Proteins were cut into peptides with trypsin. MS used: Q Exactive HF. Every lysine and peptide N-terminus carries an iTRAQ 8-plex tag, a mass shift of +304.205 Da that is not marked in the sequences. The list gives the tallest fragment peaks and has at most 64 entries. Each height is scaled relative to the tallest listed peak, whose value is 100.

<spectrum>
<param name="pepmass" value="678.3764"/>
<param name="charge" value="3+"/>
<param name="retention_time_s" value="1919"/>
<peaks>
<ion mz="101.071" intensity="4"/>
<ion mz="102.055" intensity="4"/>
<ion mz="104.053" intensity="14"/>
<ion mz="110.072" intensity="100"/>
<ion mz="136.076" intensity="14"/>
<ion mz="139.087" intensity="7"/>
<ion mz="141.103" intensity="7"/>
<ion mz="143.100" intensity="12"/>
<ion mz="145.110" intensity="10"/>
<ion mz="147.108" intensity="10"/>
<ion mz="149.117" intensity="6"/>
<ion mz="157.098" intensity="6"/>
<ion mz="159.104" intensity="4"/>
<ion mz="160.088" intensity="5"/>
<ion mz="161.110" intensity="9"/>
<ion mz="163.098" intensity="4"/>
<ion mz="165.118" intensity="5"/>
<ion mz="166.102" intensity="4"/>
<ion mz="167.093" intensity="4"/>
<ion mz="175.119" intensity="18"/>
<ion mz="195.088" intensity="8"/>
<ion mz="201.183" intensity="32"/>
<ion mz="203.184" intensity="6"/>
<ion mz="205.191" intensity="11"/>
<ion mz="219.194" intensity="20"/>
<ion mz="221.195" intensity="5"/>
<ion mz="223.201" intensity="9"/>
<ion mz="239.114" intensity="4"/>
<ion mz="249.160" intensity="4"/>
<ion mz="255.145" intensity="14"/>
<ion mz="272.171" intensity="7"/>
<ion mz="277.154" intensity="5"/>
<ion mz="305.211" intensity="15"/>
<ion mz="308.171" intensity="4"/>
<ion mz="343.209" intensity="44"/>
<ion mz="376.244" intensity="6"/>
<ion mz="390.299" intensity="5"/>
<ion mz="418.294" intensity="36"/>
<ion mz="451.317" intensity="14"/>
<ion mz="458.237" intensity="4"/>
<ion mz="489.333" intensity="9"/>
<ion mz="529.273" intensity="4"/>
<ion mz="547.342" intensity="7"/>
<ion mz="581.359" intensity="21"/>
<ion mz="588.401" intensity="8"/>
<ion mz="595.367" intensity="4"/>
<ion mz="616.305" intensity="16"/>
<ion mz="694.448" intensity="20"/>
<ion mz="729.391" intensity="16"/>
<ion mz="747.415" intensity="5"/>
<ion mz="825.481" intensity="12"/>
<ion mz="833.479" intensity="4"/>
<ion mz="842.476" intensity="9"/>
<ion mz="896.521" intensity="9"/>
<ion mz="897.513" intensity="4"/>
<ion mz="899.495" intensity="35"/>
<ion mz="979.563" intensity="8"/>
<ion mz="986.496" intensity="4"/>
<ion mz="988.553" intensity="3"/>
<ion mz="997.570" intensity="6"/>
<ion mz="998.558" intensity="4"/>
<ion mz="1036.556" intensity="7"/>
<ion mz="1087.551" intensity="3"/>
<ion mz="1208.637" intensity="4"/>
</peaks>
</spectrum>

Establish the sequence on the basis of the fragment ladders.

In neutral form, the 3+ precursor at m/z 678.3764 has a mass of 2032.107 Da.

Start at 19.018 (water plus a proton) and follow the y series from the C-terminus:
y1 175.119: +156.101 = R
y2 272.171: +97.052 = P
y3 343.209: +71.038 = A
y4 458.237: +115.028 = D
y5 529.273: +71.036 = A
y6 616.305: +87.032 = S
y7 729.391: +113.086 = L/I
y8 842.476: +113.085 = L/I
y9 899.495: +57.019 = G
y10 1036.556: +137.061 = H
y12 1208.637: +172.081 = a gap that fits A + T (order open)
The last y ion falls 824.48 short of MH+, which corresponds to an unread stretch

b series, reading in from the N-terminus, initial value a proton (1.007):
b1 418.294: +417.287 = L/I with the terminal +304.21
b2 581.359: +163.065 = Y
b3 694.448: +113.089 = L/I
b4 825.481: +131.033 = M
b5 896.521: +71.040 = A
b6 997.570: +101.049 = T

The match is the peptide IYIMATHGLLSADAPR. Its calculated mass is 2032.108 Da. Telling L from I takes more than these masses.

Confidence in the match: 99%
Peak annotations: {"175.119": "y1 +R", "272.171": "y2 +P", "343.209": "y3 +A", "458.237": "y4 +D", "529.273": "y5 +A", "616.305": "y6 +S", "729.391": "y7 +L", "842.476": "y8 +L", "899.495": "y9 +G", "1036.556": "y10 +H", "1208.637": "y12 +AT", "418.294": "b1 +I", "581.359": "b2 +Y", "694.448": "b3 +I", "825.481": "b4 +M", "896.521": "b5 +A", "997.570": "b6 +T", "255.145": "y2-NH3", "979.563": "b6-H2O", "390.299": "a1", "167.093": "int. HG-CO", "195.088": "int. HG", "239.114": "int. TH", "249.160": "int. YI-CO", "277.154": "int. YI", "308.171": "int. HGL", "104.053": "imm M", "110.072": "imm H", "136.076": "imm Y", "305.211": "whole tag"}